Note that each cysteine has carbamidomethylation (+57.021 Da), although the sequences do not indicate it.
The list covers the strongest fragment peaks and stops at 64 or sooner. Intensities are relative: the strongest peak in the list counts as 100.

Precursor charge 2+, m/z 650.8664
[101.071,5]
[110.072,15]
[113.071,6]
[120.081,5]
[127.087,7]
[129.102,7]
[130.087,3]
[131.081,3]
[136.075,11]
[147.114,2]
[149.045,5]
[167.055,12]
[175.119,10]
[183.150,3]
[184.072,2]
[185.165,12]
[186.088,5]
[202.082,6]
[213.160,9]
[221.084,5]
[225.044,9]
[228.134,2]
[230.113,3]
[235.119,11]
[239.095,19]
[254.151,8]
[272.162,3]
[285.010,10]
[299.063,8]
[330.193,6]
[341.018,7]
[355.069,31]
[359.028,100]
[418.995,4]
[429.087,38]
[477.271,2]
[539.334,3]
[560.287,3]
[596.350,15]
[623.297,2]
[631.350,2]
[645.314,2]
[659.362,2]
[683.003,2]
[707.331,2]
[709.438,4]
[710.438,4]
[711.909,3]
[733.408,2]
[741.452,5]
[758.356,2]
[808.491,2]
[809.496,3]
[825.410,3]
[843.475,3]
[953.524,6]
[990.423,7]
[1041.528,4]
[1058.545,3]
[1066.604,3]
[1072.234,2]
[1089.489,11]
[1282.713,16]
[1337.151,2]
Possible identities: {"HPLPDPAELALK": "90%"}
PTMs: none; Molecular formula: C60H97N15O17; Mass error: -0.3 ppm; Explained intensity: 13%; Backbone bonds with an ion: 5 of 11; Protein's organism: Pseudomonas aeruginosa; Neutral mass: 1299.718 Da
Annotation: immonium H at 110.072, y1-H2O+ at 129.102, y1-NH3+ at 130.087, y1+ at 147.114, b2+ at 235.119, b3-H2O+ at 330.193, y9++ at 477.271, b5+ at 560.287, y7+ at 741.452, y9+ at 953.524, b10+ at 1041.528, y10+ at 1066.604

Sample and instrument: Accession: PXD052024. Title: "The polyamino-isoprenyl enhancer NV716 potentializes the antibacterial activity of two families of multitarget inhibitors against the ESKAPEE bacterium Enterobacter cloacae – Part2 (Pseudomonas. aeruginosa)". The origin of the sample is Pseudomonas aeruginosa BWHPSA046. Sample details: strain: PAO1; material: total cell lysate; extract: streptavidin enrichment of desthiobiotin-clicked proteins. The enzyme used for digestion was trypsin. The mass spectrometer used for acquisition was Q Exactive Plus. Note that fragments of known charge are reported as if singly charged.